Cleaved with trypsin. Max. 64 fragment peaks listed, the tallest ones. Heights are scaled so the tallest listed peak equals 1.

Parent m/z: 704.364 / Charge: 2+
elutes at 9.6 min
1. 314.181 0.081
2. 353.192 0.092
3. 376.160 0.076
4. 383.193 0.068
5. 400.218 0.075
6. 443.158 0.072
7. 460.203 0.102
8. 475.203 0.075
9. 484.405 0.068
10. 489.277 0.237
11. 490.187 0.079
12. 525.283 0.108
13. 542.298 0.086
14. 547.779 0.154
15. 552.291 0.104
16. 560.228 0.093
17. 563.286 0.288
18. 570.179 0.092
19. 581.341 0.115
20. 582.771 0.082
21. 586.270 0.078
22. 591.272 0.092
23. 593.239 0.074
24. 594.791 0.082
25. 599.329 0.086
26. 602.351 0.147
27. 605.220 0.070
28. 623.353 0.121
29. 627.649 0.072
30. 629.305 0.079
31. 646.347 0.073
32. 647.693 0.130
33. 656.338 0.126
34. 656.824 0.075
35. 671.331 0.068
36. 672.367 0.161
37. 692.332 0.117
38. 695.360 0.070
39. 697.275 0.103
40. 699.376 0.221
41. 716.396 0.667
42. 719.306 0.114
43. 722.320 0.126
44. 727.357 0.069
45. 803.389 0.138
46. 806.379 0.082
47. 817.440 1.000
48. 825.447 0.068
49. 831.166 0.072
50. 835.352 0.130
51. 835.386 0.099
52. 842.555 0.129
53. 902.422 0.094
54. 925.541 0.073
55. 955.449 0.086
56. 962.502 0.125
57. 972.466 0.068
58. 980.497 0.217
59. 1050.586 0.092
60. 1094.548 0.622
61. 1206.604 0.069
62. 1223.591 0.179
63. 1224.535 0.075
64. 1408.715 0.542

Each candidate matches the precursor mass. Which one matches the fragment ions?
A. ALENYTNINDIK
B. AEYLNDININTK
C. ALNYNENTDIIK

A - ALENYTNINDIK. Ion matches (b and y): 10 for A, 2 for B and 1 for C.

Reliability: 99%
Ion assignments: 817.440 -> y7, 716.396 -> y6, 1094.548 -> y9, 563.286 -> a5, 699.376 -> y6-NH3, 980.497 -> y8, 1223.591 -> y10, 547.779 -> y9++, 602.351 -> y5, 962.502 -> y8-H2O, 692.332 -> b6, 902.422 -> b8-NH3, 591.272 -> b5, 806.379 -> b7, 400.218 -> y7-H2O++, 695.360 -> prec-H2O++